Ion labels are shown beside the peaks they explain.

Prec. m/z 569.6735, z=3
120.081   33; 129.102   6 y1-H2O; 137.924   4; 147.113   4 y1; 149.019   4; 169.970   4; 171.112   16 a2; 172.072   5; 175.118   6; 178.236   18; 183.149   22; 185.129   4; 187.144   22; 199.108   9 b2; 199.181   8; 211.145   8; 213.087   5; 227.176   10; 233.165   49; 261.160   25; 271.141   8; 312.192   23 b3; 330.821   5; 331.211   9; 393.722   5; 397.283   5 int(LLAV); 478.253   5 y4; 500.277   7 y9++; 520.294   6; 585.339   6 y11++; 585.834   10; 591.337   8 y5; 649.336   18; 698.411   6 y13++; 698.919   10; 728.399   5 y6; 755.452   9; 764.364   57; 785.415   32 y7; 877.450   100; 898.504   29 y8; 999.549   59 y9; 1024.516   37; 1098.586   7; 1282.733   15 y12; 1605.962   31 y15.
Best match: TPLLLAVTLGHLETTK, probability 0.99
Mods: none | Formula: C78H135N19O23 | Taxon: Trichoplusia ni | Precursor neutral mass: 1705.999 Da | Residues the ladder does not order: A6-V7, E13-T15

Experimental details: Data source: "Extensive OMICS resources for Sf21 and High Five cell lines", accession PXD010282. The study covers Spodoptera frugiperda and Trichoplusia ni. The sample: strain: High Five; material: cells; extract: tryptic peptides, high pH reversed-phase prefractionated; method: MaxQuant Andromeda peak list, HCD FTMS. The proteins were cleaved with trypsin. Fragments with a clear isotope pattern were recalculated as singly charged ions.